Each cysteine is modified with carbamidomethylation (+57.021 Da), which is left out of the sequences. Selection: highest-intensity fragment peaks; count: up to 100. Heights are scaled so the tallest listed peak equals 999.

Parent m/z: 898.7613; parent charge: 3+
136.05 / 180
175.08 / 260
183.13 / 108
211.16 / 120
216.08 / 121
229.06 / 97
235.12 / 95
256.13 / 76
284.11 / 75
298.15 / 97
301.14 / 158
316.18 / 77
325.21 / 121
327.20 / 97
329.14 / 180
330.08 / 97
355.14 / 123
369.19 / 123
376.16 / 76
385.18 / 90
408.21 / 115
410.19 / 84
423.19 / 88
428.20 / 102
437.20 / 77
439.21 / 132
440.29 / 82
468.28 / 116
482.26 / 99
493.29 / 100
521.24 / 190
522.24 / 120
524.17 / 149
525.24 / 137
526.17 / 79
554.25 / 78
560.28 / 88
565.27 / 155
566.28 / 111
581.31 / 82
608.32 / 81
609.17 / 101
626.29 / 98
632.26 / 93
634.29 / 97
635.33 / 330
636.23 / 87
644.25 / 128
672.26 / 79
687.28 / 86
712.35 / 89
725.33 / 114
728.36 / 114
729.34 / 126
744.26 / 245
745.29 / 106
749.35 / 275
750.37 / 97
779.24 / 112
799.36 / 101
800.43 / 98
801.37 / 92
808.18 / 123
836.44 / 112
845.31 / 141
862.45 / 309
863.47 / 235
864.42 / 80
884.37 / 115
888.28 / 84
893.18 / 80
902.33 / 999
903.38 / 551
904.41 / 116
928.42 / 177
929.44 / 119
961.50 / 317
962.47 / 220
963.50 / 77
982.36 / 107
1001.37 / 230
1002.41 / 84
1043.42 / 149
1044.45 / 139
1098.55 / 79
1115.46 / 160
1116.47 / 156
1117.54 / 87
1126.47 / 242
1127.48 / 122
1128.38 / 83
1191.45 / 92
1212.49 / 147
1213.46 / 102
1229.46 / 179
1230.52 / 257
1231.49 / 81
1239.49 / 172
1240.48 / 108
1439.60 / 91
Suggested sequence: TGGLVDTVSFYDPINNVGTGYSFDR
Est. probability: 99%
Calculated mass: 2693.2609 Da
Mass error: +0.4 ppm
Intensity explained: 37%
Bond coverage: 16 of 24
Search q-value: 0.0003
From protein: Glycogen synthase (glgA, Q113E3)
Protein positions: 379-403
Organism: Trichodesmium erythraeum
Precursor neutral mass: 2693.262 Da
Fragment ions: 136.05 imm Y | 175.08 y1 | 216.08 b3 | 301.14 a4 | 329.14 b4 | 410.19 b5-18 | 423.19 y7^2 | 428.20 b5 | 437.20 y3 | 524.17 y4 | 626.29 b7-18 | 644.25 b7 | 672.26 y12^2 | 687.28 y5 | 725.33 b8-18 | 744.26 y6 | 745.29 y6 isotope | 845.31 y7 | 884.37 y8-18 | 902.33 y8 | 903.38 y8 isotope | 1001.37 y9 | 1002.41 y9 isotope | 1098.55 y10-17 | 1115.46 y10 | 1212.49 y11-17 | 1213.46 y11-17 isotope | 1229.46 y11 | 1439.60 y13

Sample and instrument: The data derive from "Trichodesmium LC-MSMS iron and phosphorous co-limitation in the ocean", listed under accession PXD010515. Derived from Trichodesmium erythraeum IMS101. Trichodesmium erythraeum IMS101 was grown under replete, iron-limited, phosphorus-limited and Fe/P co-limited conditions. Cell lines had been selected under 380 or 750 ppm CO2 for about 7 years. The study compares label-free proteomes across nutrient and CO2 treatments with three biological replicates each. Experimental condition: strain: IMS101. The proteins underwent trypsin digestion. For these measurements the instrument was Orbitrap Fusion. Fragments were measured at unit resolution, so match them within 0.5 m/z.